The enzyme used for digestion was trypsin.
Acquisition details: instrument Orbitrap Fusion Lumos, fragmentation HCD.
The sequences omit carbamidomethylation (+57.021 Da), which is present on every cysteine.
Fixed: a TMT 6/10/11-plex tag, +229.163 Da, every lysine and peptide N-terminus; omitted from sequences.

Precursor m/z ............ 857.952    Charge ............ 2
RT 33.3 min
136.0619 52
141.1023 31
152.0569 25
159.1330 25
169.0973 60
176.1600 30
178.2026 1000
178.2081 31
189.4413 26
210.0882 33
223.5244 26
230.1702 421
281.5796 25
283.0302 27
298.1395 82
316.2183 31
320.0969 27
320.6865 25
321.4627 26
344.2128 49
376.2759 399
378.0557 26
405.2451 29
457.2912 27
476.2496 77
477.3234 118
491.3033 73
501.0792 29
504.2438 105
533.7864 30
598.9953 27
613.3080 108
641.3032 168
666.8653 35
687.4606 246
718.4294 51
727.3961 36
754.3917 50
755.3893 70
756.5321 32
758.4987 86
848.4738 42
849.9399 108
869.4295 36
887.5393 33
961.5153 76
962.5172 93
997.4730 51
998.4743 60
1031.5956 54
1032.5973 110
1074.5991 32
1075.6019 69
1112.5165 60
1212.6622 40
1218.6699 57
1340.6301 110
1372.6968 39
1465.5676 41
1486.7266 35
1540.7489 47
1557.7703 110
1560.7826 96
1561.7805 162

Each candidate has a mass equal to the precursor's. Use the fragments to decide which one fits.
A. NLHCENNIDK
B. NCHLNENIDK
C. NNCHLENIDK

Best fit: B
Per candidate, the matched b and y ions number 8 for A, 10 for B and 5 for C.

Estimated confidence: near certain
Annotated peaks: 230.1702 (cleaved tag); 376.2759 (y1+); 641.3032 (b3+); 613.3080 (a3+); 504.2438 (b2+); 476.2496 (a2+); 961.5153 (y6+); 491.3033 (y2+); 998.4743 (b6+ M+1); 997.4730 (b6+); 718.4294 (y4+); 754.3917 (b4+); 344.2128 (b1+); 1074.5991 (y7+); 316.2183 (a1+)